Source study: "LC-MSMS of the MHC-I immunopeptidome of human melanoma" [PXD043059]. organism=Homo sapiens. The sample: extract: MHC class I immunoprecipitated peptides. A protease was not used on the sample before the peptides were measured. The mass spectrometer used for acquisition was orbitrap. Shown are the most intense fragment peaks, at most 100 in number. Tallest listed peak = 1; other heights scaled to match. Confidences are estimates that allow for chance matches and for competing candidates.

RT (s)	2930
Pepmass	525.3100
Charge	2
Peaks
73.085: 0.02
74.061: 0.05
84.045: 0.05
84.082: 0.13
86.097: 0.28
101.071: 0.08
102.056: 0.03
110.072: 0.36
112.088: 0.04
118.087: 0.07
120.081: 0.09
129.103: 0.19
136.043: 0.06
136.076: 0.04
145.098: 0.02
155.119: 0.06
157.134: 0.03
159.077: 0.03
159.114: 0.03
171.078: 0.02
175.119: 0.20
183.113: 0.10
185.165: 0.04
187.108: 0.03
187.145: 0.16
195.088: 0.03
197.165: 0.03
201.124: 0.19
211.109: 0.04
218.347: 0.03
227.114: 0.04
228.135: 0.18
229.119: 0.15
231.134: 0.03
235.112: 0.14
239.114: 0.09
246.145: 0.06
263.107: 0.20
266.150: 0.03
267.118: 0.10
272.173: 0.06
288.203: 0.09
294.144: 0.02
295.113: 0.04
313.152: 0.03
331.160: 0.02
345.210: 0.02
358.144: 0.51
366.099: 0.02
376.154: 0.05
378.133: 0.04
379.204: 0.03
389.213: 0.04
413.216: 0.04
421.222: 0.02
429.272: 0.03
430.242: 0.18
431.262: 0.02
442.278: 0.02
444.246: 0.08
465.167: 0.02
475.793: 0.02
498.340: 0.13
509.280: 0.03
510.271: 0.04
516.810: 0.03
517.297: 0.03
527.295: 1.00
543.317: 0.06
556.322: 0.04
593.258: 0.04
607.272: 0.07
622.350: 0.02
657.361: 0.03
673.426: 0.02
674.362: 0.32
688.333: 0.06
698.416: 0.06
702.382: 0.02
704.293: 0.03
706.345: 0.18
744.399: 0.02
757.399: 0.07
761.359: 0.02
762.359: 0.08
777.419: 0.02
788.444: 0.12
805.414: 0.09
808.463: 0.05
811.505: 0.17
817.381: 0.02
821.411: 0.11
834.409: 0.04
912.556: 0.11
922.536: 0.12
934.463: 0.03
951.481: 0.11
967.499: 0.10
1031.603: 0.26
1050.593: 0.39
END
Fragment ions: y1+ +R at 175.119, y2+ +L at 288.203, y4+ +PI at 498.340, y6+ +AE at 698.416, y7+ +L at 811.505, y8+ +T at 912.556, b2+ +HT at 239.114, b7-H2O+ at 744.399, immonium T at 74.061, immonium E-H2O at 84.045, immonium L/I at 86.097, immonium E at 102.056, immonium H at 110.072, immonium R-NH3 at 112.088
Proposed peptides:
1. HTLAEPILR, 99%
Modifications: none
Elemental formula: C47H80N14O13
Monoisotopic mass: 1048.6029 Da
Mass error: +2.4 ppm
From protein: Chromodomain-helicase-DNA-binding protein 6 (CHD6, Q8TD26)
Position in protein: 2427-2435
Observed mass: 1048.605 Da
Residues whose order the peaks leave open: A4-E5, P6-I7